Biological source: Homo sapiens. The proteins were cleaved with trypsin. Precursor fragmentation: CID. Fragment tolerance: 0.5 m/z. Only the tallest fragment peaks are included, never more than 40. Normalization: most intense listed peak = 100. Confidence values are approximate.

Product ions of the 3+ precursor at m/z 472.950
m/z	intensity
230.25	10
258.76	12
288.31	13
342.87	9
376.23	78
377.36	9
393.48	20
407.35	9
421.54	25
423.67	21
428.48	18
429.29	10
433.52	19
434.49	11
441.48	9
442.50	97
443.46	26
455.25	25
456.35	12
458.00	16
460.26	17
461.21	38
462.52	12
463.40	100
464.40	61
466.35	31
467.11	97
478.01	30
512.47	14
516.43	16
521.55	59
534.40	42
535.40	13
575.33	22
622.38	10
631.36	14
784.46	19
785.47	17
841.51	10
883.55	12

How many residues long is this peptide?
11 residues.

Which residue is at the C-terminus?
Lysine, symbol K.

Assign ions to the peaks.
y1 = 376.23 | y1 M+1 = 377.36 | b8-H2O^2 = 433.52 | b8^2 = 442.50 | y2 = 463.40 | p-H2O^3 = 467.11 | b9^2 = 478.01 | b10-H2O^2 = 512.47 | b10^2 = 521.55 | y3 = 534.40 | y3 M+1 = 535.40 | b7 = 784.46 | b8 = 883.55

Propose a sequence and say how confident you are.
  IRDQLSAVASK(tmt): 0.98

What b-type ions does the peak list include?
b7, b8, b9 and b10.